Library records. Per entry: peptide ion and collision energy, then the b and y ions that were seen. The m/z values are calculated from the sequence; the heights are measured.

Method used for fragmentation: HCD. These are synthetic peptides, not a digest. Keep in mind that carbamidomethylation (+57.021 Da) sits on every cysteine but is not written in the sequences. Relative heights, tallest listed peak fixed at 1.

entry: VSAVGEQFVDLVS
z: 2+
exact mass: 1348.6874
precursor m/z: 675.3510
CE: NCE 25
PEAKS
106.050;0.06 (y1)
187.108;0.06 (b2)
205.118;0.26 (y2)
258.145;0.07 (b3)
357.213;0.12 (b4)
543.277;0.13 (b6)
671.336;0.10 (b7)
818.404;0.16 (b8)
1032.500;1.00 (b10)
1145.584;0.58 (b11)

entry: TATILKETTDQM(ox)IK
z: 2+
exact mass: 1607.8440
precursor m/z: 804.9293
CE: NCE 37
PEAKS
147.113;0.20 (y1)
173.092;0.67 (b2)
260.197;0.14 (y2)
274.140;1.00 (b3)
387.224;0.23 (b4)
407.232;0.12 (y3)
500.308;0.07 (b5)
535.291;0.12 (y4)
555.279;0.04 (y9^2)
611.821;0.03 (y10^2)
650.318;0.06 (y5)
675.334;0.03 (b12^2)
751.365;0.06 (y6)
757.445;0.09 (b7)
852.413;0.14 (y7)
858.493;0.03 (b8)
981.456;0.15 (y8)
1074.568;0.07 (b10)
1109.551;0.16 (y9)
1202.626;0.04 (b11)
1222.635;0.12 (y10)

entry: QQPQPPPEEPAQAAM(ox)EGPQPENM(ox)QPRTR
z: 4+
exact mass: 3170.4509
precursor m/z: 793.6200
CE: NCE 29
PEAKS
175.119;0.34 (y1)
257.124;0.43 (b2)
354.177;0.42 (b3)
482.236;0.47 (b4)
572.780;0.59 (y9^2)
579.289;0.23 (b5)
676.341;0.30 (b6)
685.336;0.42 (y11^2)
713.846;0.82 (y12^2)
778.368;0.50 (y13^2)
851.885;0.48 (y14^2)
887.404;0.70 (y15^2)
897.415;0.24 (y24^3)
922.923;1.00 (y16^2)
986.952;0.28 (y17^2)
1022.470;0.22 (y18^2)
1031.479;0.46 (b9)
1070.997;0.42 (y19^2)

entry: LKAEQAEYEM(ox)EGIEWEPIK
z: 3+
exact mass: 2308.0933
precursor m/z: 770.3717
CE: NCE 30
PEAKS
147.113;0.16 (y1)
242.186;0.11 (b2)
260.197;0.05 (y2)
357.250;0.52 (y3)
442.266;0.05 (b4)
486.292;0.09 (y4)
531.759;0.04 (b9^2)
641.362;0.06 (b6)
672.372;0.23 (y5)
698.308;0.04 (b12^2)
770.404;1.00 (b7)
801.414;0.44 (y6)
914.498;0.17 (y7)
933.468;0.15 (b8)
971.520;0.40 (y8)
1062.510;0.17 (b9)
1100.562;0.20 (y9)
1247.598;0.05 (y10)
1395.610;0.05 (b12)

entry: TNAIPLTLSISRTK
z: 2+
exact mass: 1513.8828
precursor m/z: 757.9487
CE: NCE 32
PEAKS
147.113;0.09 (y1)
216.098;0.26 (b2)
287.135;0.75 (b3)
400.219;0.07 (b4)
491.294;0.02 (y4)
558.343;0.17 (y10^2)
614.885;0.02 (y11^2)
691.410;0.06 (y6)
804.494;0.03 (y7)
905.541;0.07 (y8)
1018.626;0.04 (y9)
1115.678;1.00 (y10)

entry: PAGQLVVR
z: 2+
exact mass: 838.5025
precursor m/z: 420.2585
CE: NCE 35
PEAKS
169.097;0.26 (b2)
175.119;0.58 (y1)
226.119;0.18 (b3)
274.187;0.04 (y2)
354.177;0.06 (b4)
373.256;0.06 (y3)
486.340;0.14 (y4)
614.398;0.19 (y5)
671.420;0.76 (y6)
742.457;1.00 (y7)

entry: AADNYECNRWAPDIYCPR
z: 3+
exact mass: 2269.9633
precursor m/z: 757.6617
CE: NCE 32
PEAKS
143.081;0.32 (b2)
175.119;0.09 (y1)
258.108;0.18 (b3)
272.172;0.14 (y2)
372.151;0.07 (b4)
432.202;0.13 (y3)
460.718;0.23 (y7^2)
535.215;0.08 (b5)
547.720;0.04 (b9^2)
589.277;0.03 (y9^2)
595.266;0.30 (y4)
664.257;0.01 (b6)
667.327;0.06 (y10^2)
708.350;0.70 (y5)
724.349;0.09 (y11^2)
804.364;0.32 (y12^2)
823.377;0.26 (y6)
868.885;0.53 (y13^2)
920.429;1.00 (y7)
950.417;0.34 (y14^2)
991.467;0.15 (y8)
1007.438;0.21 (y15^2)
1048.933;0.01 (b17^2)
1064.952;0.27 (y16^2)
1094.432;0.08 (b9)
1100.470;0.03 (y17^2)
1177.546;0.09 (y9)
1280.511;0.02 (b10)
1351.548;0.06 (b11)